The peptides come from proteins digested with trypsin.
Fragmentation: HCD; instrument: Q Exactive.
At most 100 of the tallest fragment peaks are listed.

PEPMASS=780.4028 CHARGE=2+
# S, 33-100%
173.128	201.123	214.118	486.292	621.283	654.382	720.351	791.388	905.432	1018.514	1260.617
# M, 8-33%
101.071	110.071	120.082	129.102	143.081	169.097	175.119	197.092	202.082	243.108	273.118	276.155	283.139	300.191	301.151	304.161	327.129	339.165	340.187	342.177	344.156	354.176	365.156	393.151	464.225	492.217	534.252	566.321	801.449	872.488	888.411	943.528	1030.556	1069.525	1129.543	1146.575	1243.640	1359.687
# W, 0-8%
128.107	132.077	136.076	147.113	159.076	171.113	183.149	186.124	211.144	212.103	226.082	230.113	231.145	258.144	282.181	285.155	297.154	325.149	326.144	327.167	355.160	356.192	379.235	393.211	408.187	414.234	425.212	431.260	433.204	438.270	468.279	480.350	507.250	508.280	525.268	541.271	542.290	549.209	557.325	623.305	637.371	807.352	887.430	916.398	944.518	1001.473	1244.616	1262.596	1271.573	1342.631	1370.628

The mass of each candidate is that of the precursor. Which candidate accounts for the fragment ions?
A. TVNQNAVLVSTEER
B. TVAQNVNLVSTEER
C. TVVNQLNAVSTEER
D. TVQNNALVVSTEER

Option C: TVVNQLNAVSTEER. How many b and y ions does each candidate match? 8 for A, 8 for B, 16 for C and 8 for D.

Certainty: very strong
Fragment assignments:
mz,ion
101.07,imm. Q
171.11,internal AV
173.13,a2
175.12,y1
186.12,internal VN-CO
201.12,b2
214.12,internal VN
243.11,internal NQ
258.14,internal AVS
282.18,b3-H2O
285.16,internal NAV
300.19,b3
304.16,y2
342.18,internal VNQ
356.19,internal NQL
414.23,b4
433.20,y3
525.27,b5-NH3
534.25,y4
542.29,b5
621.28,y5
637.37,b6-H2O
720.35,y6
791.39,y7
888.41,y8-NH3
905.43,y8
1018.51,y9
1129.54,y10-NH3
1146.58,y10
1260.62,y11
1359.69,y12